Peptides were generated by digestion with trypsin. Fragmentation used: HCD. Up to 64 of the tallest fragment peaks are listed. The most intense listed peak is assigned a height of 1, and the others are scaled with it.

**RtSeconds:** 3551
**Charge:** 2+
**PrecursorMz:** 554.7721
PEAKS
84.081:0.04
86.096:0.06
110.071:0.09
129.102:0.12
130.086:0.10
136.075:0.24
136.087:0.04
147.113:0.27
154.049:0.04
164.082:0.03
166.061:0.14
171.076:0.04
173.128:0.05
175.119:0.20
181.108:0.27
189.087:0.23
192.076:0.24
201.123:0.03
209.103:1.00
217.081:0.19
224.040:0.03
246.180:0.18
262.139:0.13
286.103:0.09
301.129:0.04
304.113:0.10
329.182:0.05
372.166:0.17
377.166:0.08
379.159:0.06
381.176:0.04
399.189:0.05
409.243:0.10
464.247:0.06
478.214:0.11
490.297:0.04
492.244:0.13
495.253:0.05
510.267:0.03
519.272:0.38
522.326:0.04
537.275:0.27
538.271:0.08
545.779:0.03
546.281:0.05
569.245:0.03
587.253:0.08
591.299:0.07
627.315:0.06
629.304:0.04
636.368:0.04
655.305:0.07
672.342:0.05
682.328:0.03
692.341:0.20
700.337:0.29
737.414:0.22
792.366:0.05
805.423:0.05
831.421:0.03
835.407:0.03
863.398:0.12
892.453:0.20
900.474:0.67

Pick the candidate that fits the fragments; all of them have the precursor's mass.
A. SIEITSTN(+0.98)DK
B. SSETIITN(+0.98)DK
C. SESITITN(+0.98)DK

Choice C (SESITITN(+0.98)DK). Matched ions (b and y): 5 for A, 7 for B and 10 for C.

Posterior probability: 99%
Annotation:
ion	m/z
y1+ +K	147.11
y2+ +D	262.14
y3+ +N(+0.98)	377.17
y4+ +T	478.21
y5+ +I	591.30
y6+ +T	692.34
y7+ +I	805.42
y8+ +S	892.45
b2+ +SE	217.08
b3+ +S	304.11
y1-H2O+	129.10
y1-NH3+	130.09
b3-H2O+	286.10
b4-H2O+	399.19
a2+	189.09
immonium K-NH3	84.08
immonium L/I	86.10